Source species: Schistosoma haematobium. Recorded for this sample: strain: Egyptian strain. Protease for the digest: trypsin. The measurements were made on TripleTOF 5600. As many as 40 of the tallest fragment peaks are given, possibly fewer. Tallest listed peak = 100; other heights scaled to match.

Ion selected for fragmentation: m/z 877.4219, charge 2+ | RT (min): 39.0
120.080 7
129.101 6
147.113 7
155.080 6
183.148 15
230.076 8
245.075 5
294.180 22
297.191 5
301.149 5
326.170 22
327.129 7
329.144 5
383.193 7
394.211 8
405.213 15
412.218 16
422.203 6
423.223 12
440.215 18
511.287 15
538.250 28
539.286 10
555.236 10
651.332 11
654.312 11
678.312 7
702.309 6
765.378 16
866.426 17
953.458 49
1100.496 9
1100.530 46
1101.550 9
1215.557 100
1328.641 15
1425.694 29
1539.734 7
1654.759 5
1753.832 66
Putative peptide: VDGGPIDFSTNLDEFK 99%
Modifications: none | Precursor neutral mass: 1752.829 Da
Labelled peaks:
- imm(F), 120.080
- y1-H2O, 129.101
- y1, 147.113
- int(GP), 155.080
- int(DGG), 230.076
- int(DE), 245.075
- y2, 294.180
- a4, 301.149
- int(PID), 326.170
- int(DGGP), 327.129
- b4, 329.144
- int(GPID), 383.193
- y3-H2O, 405.213
- y3, 423.223
- a6, 511.287
- y4, 538.250
- b6, 539.286
- y5, 651.332
- b7, 654.312
- y6, 765.378
- y7, 866.426
- y8, 953.458
- y9, 1100.530
- y10, 1215.557
- y11, 1328.641
- y12, 1425.694
- y14, 1539.734
- y15, 1654.759
- parent, 1753.832